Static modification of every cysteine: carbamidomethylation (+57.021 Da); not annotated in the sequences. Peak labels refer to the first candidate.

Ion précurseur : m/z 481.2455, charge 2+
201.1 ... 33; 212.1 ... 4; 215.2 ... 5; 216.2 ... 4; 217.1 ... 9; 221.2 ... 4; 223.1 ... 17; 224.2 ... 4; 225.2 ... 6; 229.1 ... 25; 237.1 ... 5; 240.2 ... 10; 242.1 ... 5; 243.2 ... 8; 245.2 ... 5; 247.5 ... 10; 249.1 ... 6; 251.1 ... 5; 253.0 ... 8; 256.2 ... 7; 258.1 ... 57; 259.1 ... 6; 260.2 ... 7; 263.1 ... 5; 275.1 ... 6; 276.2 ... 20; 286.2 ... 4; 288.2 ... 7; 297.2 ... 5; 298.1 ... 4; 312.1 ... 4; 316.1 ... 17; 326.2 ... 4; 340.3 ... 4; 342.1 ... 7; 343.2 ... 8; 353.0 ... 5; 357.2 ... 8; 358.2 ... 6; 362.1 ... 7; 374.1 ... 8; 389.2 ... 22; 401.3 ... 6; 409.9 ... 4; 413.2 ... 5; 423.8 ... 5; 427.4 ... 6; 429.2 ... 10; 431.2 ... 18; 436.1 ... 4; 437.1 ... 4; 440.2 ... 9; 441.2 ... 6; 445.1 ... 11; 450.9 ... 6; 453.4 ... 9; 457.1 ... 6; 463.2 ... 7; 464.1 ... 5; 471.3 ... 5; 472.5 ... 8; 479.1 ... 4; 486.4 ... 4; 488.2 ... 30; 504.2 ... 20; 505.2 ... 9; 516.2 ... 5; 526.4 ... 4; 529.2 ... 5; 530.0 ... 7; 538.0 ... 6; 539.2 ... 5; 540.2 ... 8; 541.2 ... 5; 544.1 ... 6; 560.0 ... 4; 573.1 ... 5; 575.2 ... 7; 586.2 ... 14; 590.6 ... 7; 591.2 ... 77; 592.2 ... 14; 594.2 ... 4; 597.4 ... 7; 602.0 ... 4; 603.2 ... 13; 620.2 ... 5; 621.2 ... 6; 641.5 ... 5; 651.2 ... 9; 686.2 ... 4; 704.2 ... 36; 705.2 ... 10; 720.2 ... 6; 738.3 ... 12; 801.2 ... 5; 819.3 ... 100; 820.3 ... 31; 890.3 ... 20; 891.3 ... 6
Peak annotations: 276.2 (y2), 389.2 (y3), 504.2 (y4), 591.2 (y5), 704.2 (y6), 819.3 (y7), 890.3 (y8), 258.1 (b3), 240.2 (b3-H2O), 440.2 (b5-H2O), 505.2 (y4 isotope), 592.2 (y5 isotope), 705.2 (y6 isotope), 820.3 (y7 isotope), 891.3 (y8 isotope)
Sequence: AADISDLEK
P(correct): 0.99
Modified residues: none | Molecular formula: C40H68N10O17 | Error: +0.1 ppm | Cleavages seen: 7 of 8 | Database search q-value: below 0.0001 | Source protein: Uncharacterized protein YgaN (ygaN, P97028) | Protein positions: 15-23 | Protein's organism: Bacillus subtilis | Neutral mass: 960.476 Da

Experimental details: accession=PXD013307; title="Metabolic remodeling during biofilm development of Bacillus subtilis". The material is from Bacillus subtilis subsp. subtilis NCIB 3610 = ATCC 6051 = DSM 10. Sample conditions: strain: NCIB 3610; material: pellicle biofilm cells; time: 28 h. Digestion: trypsin. Fragment ions were generated by HCD. Fragment tolerance: 0.5 m/z.